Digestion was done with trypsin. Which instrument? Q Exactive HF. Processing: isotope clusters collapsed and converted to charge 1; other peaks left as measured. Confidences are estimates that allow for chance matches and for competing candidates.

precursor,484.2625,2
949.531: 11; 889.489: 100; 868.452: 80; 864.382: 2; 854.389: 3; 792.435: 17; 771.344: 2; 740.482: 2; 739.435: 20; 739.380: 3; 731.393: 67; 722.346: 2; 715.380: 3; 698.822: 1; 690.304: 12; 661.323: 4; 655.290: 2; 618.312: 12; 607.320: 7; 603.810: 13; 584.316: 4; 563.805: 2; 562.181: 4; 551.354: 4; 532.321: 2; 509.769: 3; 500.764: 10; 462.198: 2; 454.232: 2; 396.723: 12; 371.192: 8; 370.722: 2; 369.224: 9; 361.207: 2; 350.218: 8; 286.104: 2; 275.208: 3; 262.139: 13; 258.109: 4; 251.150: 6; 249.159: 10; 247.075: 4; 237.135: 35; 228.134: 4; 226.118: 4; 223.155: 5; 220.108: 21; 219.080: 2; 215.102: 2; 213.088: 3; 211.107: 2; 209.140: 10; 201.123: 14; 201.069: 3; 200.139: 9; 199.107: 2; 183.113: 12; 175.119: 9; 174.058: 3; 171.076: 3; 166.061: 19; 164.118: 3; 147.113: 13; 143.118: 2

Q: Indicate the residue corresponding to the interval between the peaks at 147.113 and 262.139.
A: With a residue mass of 115.027, aspartate (D) matches the gap of 115.026.

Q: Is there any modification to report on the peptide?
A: No, nothing to report.

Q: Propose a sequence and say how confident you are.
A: VHLEQVDK
P(correct): 99%

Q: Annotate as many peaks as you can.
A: 147.113 y1+, 209.140 a2+, 237.135 b2+, 262.139 y2+, 350.218 b3+, 361.207 y3+, 371.192 internal-LEQ, 607.320 b5+, 618.312 y5+, 731.393 y6+, 868.452 y7+

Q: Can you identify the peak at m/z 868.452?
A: The ion at m/z 868.452 is y7+, corresponding to the last 7 residues (HLEQVDK), charge 1+.

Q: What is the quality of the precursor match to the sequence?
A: Since the calculated m/z is 484.2640, the error works out to -3.1 ppm.